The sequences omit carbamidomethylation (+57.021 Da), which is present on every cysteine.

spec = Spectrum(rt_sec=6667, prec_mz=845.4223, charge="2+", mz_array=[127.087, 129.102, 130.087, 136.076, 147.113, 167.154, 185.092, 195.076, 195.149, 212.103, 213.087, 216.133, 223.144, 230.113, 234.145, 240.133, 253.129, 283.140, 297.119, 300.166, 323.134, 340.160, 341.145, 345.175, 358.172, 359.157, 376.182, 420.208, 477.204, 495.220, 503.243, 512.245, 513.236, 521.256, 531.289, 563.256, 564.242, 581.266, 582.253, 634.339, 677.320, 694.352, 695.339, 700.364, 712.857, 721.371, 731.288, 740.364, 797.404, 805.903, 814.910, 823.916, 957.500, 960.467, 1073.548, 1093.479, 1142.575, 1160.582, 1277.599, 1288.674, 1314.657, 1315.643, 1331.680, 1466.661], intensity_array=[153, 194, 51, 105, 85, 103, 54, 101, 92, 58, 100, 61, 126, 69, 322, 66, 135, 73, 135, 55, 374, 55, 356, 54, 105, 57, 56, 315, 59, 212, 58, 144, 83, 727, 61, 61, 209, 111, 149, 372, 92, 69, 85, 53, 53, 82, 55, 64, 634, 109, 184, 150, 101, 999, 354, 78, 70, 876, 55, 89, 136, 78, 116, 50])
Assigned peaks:
- 960.467: y(8)
- 1160.582: y(10)
- 521.256: y(5)
- 797.404: y(7)
- 634.339: y(6)
- 341.145: b(3)-H2O
- 1073.548: y(9)
- 234.145: y(2)
- 420.208: y(4)
- 129.102: y(1)-H2O
- 512.245: b(4)-H2O
- 1314.657: y(11)-NH3
- 1331.680: y(11)
- 136.076: immonium Y
- 213.087: b(2)-H2O
- 147.113: y(1)
- 721.371: y(12)-H2O²⁺
- 1142.575: y(10)-H2O
- 230.113: internal-TQ
- 216.133: y(2)-H2O
- 503.243: y(5)-H2O
- 212.103: internal-TQ-H2O
- 359.157: b(3)
- 300.166: internal-QK(carb)
- 345.175: y(3)-H2O
- 130.087: y(1)-NH3
Potential peptides:
#1 ETQK(carb)SIYYITGESK, confident
Modified residues: carbamylation on K4; Formula: C74H116N18O27; Monoisotopic mass: 1688.8257 Da; Bonds covered: 10 of 13; From protein: Heat shock protein HSP 90-beta (HSP90AB1, P08238); Location: 478-491; Species: Homo sapiens; Precursor neutral mass: 1688.830 Da; Order not fixed by the main ion series: E1-Q3, G11-E12

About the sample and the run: Sample origin: Homo sapiens. The sample: strain: LoVo. Protease for the digest: trypsin. The data were collected using HCD fragmentation.